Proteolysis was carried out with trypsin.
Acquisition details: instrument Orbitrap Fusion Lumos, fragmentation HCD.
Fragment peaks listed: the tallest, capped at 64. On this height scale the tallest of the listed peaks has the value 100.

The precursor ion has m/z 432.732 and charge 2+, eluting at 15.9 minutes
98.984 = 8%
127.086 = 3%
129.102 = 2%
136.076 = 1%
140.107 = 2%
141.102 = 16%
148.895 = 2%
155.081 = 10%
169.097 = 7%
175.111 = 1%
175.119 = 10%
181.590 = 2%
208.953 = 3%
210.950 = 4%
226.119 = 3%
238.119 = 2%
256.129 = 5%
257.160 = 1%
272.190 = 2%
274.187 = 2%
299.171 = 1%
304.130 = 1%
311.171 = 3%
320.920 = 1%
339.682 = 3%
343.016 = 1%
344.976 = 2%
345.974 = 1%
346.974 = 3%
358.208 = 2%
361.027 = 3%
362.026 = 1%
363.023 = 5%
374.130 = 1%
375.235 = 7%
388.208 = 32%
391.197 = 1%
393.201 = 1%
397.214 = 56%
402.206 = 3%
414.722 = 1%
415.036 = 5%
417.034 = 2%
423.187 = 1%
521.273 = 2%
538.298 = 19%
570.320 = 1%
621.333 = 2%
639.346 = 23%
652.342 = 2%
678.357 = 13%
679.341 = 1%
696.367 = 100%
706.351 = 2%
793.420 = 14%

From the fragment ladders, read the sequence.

The precursor ion at m/z 432.732 carries charge 2+, so its neutral mass is 863.449 Da.

For the y series, read from the C-terminus and start from water plus a proton (19.018):
y1 175.119: +156.101 = R
y2 274.187: +99.068 = V
y3 375.235: +101.048 = T
y4 538.298: +163.063 = Y
y5 639.346: +101.048 = T
y6 696.367: +57.021 = G
y7 793.420: +97.053 = P
From the final y ion to the whole peptide (MH+): 71.04 = A

The b ions, taken from the N-terminus, build up from a proton (1.007):
b2 169.097: +168.090 = possibly A + P
b3 226.119: +57.022 = G

Match = APGTYTVR, mass (calc.) = 863.450 Da.

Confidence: very strong, 99%
Peak assignments: 127.086: internal PG-CO; 136.076: immonium Y; 141.102: a2; 155.081: internal PG; 169.097: b2; 175.119: y1; 226.119: b3; 238.119: internal PGT-H2O; 256.129: internal PGT; 257.160: y2-NH3; 274.187: y2; 311.171: y5-H2O 2+; 339.682: y6-H2O 2+; 358.208: y3-NH3; 375.235: y3; 388.208: y7-H2O 2+; 397.214: y7 2+; 423.187: internal GTYT; 521.273: y4-NH3; 538.298: y4; 621.333: y5-H2O; 639.346: y5; 678.357: y6-H2O; 679.341: y6-NH3; 696.367: y6; 793.420: y7